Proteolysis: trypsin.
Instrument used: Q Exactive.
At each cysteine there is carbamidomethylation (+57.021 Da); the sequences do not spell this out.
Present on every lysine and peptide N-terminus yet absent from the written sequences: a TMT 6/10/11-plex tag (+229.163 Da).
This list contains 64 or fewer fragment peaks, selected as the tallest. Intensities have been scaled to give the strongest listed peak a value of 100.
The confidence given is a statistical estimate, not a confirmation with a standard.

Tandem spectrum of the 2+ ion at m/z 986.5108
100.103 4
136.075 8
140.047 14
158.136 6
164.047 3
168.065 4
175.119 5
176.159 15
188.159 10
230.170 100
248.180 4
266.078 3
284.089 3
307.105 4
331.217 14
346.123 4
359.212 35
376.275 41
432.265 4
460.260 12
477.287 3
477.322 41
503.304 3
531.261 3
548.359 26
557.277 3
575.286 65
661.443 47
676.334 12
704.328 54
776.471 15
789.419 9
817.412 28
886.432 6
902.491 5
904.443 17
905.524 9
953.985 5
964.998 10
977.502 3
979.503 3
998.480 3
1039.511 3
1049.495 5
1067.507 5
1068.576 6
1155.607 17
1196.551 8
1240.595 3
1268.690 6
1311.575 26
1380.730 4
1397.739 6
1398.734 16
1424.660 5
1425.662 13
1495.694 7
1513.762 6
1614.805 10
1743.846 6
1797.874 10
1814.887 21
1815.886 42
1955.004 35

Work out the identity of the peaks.
y1 at 376.275, y2 at 477.322, y3 at 548.359, y4 at 661.443, y5 at 776.471, y7 at 1068.576, y8 at 1155.607, y9 at 1268.690, y10 at 1397.739, b1 at 359.212, b2 at 460.260, b3 at 575.286, b4 at 704.328, b5 at 817.412, b6 at 904.443, b7 at 1067.507, b8 at 1196.551, b9 at 1311.575, b10 at 1424.660, b11 at 1495.694, b3-H2O at 557.277, b6-H2O at 886.432, b7-H2O at 1049.495, a1 at 331.217, a2 at 432.265, a4 at 676.334, a5 at 789.419, a7 at 1039.511, parent-H2O^2 at 977.502, TDE internal at 346.123, immonium Y at 136.075, tag ion at 230.170

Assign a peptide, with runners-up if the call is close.
* ETDEISYEDLATK 99%

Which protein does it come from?
Eukaryotic translation initiation factor 3 subunit M (v1g192238, A7SPX9), residues 290 to 302.

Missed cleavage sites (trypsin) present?
It has none.

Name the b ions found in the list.
b1, b2, b3, b4, b5, b6, b7, b8, b9, b10 and b11.